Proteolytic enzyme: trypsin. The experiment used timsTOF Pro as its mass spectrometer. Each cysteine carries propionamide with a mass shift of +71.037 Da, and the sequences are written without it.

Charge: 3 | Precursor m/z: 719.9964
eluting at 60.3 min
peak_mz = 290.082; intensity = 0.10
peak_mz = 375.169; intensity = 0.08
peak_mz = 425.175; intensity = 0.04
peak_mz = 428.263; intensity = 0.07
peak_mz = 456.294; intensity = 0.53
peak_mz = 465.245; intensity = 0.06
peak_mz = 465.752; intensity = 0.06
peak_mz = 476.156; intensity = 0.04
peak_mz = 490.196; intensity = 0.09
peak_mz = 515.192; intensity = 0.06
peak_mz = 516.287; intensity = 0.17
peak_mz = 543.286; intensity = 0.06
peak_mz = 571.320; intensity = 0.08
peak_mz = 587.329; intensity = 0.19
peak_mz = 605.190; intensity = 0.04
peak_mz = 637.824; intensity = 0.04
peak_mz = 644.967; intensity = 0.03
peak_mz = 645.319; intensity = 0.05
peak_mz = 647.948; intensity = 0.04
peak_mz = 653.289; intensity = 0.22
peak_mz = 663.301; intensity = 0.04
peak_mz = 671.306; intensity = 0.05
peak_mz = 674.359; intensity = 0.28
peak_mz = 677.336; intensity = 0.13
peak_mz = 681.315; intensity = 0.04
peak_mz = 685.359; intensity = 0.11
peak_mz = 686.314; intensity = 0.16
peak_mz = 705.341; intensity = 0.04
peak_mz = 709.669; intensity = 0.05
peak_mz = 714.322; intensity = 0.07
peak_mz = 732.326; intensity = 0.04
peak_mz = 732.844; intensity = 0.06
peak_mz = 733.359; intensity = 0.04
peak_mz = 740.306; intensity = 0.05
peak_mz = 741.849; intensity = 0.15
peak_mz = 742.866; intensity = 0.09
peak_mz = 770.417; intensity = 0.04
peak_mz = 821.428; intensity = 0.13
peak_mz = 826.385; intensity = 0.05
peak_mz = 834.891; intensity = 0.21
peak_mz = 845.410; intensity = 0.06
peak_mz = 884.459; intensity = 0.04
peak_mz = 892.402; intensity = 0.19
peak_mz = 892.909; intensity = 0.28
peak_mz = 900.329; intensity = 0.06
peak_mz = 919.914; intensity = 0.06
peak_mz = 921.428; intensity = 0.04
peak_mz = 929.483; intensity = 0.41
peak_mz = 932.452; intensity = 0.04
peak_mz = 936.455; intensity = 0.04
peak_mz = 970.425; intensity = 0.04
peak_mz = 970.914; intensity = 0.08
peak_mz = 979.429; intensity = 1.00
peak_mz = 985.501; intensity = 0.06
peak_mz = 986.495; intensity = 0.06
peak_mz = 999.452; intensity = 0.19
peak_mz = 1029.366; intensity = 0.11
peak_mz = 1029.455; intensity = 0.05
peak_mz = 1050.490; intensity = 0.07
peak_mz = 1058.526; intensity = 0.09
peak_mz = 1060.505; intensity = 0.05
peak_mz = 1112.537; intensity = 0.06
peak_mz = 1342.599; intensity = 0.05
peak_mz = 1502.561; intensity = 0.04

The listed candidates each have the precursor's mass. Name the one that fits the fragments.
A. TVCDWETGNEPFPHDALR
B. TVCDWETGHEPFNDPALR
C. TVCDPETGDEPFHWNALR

TVCDWETGHEPFNDPALR, labeled B. Count the b and y ions that match: 7 for A, 13 for B and 5 for C.

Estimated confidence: 0.99
Matched peaks: 979.429 (y16^2+), 456.294 (y4), 929.483 (y8), 892.909 (y15^2+ M+1), 653.289 (y16^3+), 834.891 (y14^2+), 892.402 (y15^2+), 686.314 (y17^3+), 741.849 (y13^2+), 677.336 (y12^2+), 685.359 (y6), 290.082 (int CD), 490.196 (b4), 1058.526 (y9), 970.914 (y16-NH3^2+), 375.169 (b3), 571.320 (y5), 714.322 (parent-NH3^3+), 465.245 (y8^2+), 732.844 (y13-H2O^2+), 826.385 (y14-NH3^2+), 970.425 (y16-H2O^2+), 476.156 (int CDW), 425.175 (int ETGH)